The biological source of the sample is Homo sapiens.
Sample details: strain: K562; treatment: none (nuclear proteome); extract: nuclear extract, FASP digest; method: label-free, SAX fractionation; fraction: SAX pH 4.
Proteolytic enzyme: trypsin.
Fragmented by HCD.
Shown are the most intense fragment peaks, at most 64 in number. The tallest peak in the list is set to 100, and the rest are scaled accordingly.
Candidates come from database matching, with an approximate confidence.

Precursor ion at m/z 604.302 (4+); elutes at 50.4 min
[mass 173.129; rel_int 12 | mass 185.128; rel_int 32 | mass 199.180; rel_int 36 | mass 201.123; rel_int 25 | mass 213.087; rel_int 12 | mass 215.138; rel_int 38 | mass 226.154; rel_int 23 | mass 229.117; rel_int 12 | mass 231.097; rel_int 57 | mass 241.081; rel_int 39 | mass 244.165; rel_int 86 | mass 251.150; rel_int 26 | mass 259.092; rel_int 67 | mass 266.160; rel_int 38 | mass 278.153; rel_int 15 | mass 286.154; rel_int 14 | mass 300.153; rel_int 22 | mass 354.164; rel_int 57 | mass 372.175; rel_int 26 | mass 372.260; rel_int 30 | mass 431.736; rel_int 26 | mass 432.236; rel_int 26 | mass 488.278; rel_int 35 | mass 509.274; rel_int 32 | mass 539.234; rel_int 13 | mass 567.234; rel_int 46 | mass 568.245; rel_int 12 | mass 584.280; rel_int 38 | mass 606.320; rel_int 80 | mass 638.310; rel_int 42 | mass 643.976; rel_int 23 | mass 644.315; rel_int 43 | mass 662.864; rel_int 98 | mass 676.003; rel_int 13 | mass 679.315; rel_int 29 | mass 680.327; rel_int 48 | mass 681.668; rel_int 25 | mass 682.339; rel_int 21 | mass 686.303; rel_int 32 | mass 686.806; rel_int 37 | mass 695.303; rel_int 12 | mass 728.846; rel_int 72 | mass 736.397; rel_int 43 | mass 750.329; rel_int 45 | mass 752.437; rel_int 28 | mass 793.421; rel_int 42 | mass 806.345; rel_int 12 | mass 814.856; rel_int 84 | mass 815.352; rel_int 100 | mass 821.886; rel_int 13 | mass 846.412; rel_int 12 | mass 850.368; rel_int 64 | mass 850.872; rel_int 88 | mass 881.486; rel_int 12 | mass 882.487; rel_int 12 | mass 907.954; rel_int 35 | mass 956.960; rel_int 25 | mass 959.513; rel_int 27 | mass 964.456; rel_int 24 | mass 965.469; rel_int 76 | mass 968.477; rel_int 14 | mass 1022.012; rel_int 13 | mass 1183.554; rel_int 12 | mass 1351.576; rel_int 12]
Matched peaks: 244.165 -> y2 | 372.260 -> y3 | 752.437 -> y7 | 881.486 -> y8 | 606.320 -> y11++ | 662.864 -> y12++ | 736.397 -> y13++ | 793.421 -> y14++ | 907.954 -> y16++ | 965.469 -> y17++ | 643.976 -> y17+++ | 1022.012 -> y18++ | 681.668 -> y18+++ | 259.092 -> b2 | 372.175 -> b3 | 226.154 -> y2-H2O | 432.236 -> y8-H2O++ | 956.960 -> y17-NH3++ | 241.081 -> b2-H2O | 354.164 -> b3-H2O | 231.097 -> a2 | 644.315 -> y17+++ 13C | 882.487 -> y8 13C
Top hit: EELLDDNNFISDKESGVHKPK
Confidence: 99%
PTMs: none | Chemical formula: C104H164N28O38 | Protein: Zinc finger protein 644 (ZNF644, Q9H582) | Location: 40-60 | Order not shown by the fragments: D6-N7, S11-K13, S15-H18, P20-K21